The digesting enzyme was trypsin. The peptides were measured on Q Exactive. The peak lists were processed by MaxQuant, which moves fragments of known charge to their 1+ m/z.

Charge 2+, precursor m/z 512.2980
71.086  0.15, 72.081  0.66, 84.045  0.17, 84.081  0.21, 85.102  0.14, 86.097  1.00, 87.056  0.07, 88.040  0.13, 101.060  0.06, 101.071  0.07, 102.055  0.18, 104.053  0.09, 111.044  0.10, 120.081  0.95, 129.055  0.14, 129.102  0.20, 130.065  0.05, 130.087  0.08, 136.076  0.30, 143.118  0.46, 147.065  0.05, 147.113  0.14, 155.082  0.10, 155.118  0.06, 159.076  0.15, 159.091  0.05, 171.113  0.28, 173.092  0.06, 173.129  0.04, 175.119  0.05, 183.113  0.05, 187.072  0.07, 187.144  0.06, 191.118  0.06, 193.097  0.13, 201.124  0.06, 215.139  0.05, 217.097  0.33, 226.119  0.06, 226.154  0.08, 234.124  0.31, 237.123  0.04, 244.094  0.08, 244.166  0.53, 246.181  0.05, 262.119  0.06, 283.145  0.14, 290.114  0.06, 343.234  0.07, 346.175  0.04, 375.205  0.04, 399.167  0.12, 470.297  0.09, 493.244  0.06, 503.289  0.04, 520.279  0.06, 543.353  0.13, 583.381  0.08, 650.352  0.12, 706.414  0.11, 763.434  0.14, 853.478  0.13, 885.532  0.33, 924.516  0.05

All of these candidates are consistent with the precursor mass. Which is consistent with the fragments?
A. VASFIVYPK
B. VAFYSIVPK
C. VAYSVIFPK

B: VAFYSIVPK.

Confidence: high
Annotation:
m/z 147.113: y1 +K
m/z 244.166: y2 +P
m/z 343.234: y3 +V
m/z 543.353: y5 +SI
m/z 706.414: y6 +Y
m/z 853.478: y7 +F
m/z 924.516: y8 +A
m/z 171.113: b2 +VA
m/z 129.102: y1-18
m/z 130.087: y1-17
m/z 226.154: y2-18
m/z 143.118: a2
m/z 503.289: p-18(2+)
m/z 173.129: int SI-28
m/z 183.113: int SI-18
m/z 201.124: int SI
m/z 72.081: immonium V
m/z 84.081: immonium K-17
m/z 86.097: immonium L/I
m/z 120.081: immonium F
m/z 136.076: immonium Y